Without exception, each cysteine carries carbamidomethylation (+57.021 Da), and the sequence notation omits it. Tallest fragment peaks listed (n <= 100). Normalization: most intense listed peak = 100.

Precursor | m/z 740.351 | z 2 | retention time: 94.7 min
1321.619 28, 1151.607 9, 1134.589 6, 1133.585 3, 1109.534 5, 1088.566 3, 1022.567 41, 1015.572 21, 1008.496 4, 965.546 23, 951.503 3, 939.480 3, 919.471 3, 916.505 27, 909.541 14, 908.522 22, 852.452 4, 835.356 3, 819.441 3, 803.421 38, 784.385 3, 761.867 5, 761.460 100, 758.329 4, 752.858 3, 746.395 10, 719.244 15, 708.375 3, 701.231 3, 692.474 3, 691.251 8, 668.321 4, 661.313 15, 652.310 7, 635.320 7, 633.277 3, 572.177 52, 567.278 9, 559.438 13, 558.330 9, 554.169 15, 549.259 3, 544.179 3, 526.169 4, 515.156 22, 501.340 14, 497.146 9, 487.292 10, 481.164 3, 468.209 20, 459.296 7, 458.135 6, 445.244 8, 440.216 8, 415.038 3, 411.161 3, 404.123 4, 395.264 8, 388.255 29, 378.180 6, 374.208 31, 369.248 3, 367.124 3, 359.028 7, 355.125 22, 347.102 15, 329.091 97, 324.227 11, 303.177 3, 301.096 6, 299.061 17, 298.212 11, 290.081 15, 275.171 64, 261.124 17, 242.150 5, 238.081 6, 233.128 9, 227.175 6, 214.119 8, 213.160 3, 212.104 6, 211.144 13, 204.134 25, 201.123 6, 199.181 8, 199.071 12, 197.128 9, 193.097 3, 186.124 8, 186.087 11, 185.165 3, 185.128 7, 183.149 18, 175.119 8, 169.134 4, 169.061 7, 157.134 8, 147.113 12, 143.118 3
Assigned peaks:
147.113  y1
157.134  int. IA-CO
169.061  b2
185.128  int. IA
186.124  y2-H2O
199.181  int. LI-CO
204.134  y2
227.175  int. LI
233.128  int. PY-CO
242.150  int. IAG
261.124  int. PY
275.171  y3
290.081  int. CE
298.212  int. LIA
301.096  a3
329.091  b3
347.102  int. GCE
374.208  int. PYL
388.255  y4
404.123  int. GCEG
458.135  b4
487.292  int. PYLI
497.146  b5-H2O
501.340  y5
515.156  b5
544.179  a6
554.169  b6-H2O
558.330  int. PYLIA
572.177  b6
691.251  a7
701.231  b7-H2O
719.244  b7
761.460  y7
908.522  y8
965.546  y9
1022.567  y10
1134.589  y11-NH3
1151.607  y11
Candidate: [Gln->pyro-Glu]-QGCEGGFPYLIAGK (very strong)
Modified residues: cyclisation to pyroglutamate on the N-terminus
Molecular formula: C67H98N16O20S
Calculated monoisotopic mass: 1478.6864 Da
Taxon: Homo sapiens
Observed mass: 1478.687 Da
Residues whose order the peaks leave open: Q1-G2, P8-Y9

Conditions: Sampled organism(s): Homo sapiens. The sample: strain: NB4; material: cells; medium: RPMI-1640; method: label-free nanoLC-MS/MS, Q Exactive, Top10 HCD. Ion dissociation was performed by HCD.